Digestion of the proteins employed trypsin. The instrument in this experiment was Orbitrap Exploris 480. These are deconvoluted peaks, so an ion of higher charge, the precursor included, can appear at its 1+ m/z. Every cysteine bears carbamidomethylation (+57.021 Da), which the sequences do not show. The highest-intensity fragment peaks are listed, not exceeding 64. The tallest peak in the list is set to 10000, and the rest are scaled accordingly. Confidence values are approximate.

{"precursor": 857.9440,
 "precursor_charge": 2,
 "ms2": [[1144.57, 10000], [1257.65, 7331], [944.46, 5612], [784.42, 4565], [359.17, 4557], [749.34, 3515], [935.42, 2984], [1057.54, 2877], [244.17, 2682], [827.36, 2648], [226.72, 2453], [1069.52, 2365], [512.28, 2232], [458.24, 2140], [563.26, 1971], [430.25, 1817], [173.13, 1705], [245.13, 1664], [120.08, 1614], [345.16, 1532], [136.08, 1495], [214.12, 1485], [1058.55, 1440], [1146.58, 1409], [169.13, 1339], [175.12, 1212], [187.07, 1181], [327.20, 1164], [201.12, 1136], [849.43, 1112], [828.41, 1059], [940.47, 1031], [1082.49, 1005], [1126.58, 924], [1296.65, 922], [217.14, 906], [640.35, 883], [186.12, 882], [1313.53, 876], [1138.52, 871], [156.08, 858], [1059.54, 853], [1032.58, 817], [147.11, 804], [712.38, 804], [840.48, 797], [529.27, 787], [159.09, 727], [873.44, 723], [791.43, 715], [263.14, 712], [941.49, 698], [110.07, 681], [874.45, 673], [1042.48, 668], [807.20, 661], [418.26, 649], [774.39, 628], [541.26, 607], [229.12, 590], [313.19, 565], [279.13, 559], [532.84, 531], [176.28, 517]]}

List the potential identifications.
LMNVLSLCGPESGLPK (confident, 99%)

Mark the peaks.
147.11  y1
173.13  internal-LS-CO
186.12  internal-NV-CO
201.12  internal-LS
214.12  internal-NV
217.14  a2
244.17  y2
245.13  b2
345.16  internal-MNV
359.17  b3
430.25  a4
458.24  b4
529.27  y10²⁺
640.35  b6-H2O
784.42  y8
849.43  prec-NH3²⁺
944.46  y9
1057.54  y10
1144.57  y11
1257.65  y12

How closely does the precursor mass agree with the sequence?
Calculated m/z: 857.9470; error: -3.4 ppm.

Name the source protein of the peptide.
Protein furry homolog-like (FRYL, O94915), residues 2362 to 2377.